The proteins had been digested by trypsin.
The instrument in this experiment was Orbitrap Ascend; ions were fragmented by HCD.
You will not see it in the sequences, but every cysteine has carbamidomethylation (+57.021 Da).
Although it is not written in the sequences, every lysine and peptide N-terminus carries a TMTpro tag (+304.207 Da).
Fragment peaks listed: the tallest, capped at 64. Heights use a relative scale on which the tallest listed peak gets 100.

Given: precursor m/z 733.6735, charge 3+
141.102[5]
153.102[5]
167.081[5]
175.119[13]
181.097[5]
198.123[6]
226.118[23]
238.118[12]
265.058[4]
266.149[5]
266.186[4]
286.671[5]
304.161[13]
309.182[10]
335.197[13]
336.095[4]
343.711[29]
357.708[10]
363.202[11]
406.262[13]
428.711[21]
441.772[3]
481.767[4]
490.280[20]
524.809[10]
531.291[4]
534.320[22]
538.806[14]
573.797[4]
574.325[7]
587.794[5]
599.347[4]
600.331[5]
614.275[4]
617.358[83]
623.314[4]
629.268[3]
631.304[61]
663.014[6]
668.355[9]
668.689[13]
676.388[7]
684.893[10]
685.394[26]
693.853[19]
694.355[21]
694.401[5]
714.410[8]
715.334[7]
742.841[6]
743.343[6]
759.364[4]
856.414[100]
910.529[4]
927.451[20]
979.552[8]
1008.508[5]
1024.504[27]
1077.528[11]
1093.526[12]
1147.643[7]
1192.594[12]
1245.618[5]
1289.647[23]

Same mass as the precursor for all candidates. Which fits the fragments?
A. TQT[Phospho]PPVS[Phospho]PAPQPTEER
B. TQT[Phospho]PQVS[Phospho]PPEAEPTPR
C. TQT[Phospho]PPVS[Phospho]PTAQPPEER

Choice A (TQT[Phospho]PPVS[Phospho]PAPQPTEER). b and y ions with a match: 13 for A, 5 for B and 9 for C.

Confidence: 99%
Assigned peaks: 175.119: y1; 198.123: PQ-CO internal; 226.118: PQ internal; 265.058: S[Phospho]P internal; 266.149: PAP internal; 304.161: y2; 336.095: S[Phospho]PA internal; 406.262: b1; 428.711: y7 2+; 534.320: b2; 614.275: y5-NH3; 617.358: b3-H3PO4; 629.268: PPVS[Phospho]PA internal; 631.304: y5; 693.853: y13-H3PO4 2+; 694.355: y13-H3PO4 2+ iso1; 714.410: b4-H3PO4; 715.334: b3; 742.841: y13 2+; 743.343: y13 2+ iso1; 759.364: y6; 856.414: y7; 910.529: b6-H3PO4; 927.451: y8; 1008.508: b6; 1024.504: y9; 1077.528: b7-H3PO4; 1093.526: y10-H3PO4; 1192.594: y11-H3PO4; 1245.618: b9-H3PO4; 1289.647: y12-H3PO4